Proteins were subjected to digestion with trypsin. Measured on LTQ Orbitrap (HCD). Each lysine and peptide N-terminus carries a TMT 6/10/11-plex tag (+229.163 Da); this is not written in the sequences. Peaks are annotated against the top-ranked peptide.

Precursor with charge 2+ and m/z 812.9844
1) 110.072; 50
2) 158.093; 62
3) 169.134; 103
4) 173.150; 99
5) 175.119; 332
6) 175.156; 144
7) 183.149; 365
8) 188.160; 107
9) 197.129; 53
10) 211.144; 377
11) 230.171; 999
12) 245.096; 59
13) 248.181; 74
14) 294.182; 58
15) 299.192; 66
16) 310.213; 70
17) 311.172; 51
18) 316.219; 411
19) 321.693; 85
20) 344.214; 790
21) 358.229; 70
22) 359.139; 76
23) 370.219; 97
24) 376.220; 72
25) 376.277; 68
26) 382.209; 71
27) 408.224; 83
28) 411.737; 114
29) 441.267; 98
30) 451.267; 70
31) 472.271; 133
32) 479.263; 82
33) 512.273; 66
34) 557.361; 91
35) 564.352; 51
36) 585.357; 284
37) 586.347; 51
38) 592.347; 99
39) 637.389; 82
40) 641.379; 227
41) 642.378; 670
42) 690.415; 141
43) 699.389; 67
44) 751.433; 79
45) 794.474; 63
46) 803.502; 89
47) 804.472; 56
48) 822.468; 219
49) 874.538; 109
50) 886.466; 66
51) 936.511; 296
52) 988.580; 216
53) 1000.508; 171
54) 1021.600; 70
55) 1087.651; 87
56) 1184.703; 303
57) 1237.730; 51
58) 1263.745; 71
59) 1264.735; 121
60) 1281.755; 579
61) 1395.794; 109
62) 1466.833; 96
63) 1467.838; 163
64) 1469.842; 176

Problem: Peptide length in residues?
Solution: Its length is 13 residues.

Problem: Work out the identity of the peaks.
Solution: 230.171 is cleaved tag | 344.214 is b1 | 1281.755 is y12 | 316.219 is a1 | 175.119 is y1 | 1184.703 is y11 | 641.379 is y12²⁺ | 822.468 is b6 | 988.580 is y9 | 690.415 is y6 | 1264.735 is y12-NH3 | 874.538 is y8 | 592.347 is internal PPVNAI | 441.267 is b2 | 803.502 is y7 | 1087.651 is y10 | 408.224 is internal PPVN | 479.263 is internal PPVNA | 637.389 is b4 | 751.433 is b5 | 382.209 is internal PVNA | 1263.745 is y12-H2O | 794.474 is a6 | 158.093 is y1-NH3 | 294.182 is internal PPV | 804.472 is prec-NH3²⁺ | 311.172 is internal PVN

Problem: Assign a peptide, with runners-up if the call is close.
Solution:
* NPPVNAISTTLLR, 0.99

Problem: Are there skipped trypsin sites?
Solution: Zero missed sites.

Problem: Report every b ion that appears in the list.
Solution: b1, b2, b4, b5 and b6.

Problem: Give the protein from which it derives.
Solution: Peroxisomal bifunctional enzyme (EHHADH, Q08426), residues 18 to 30.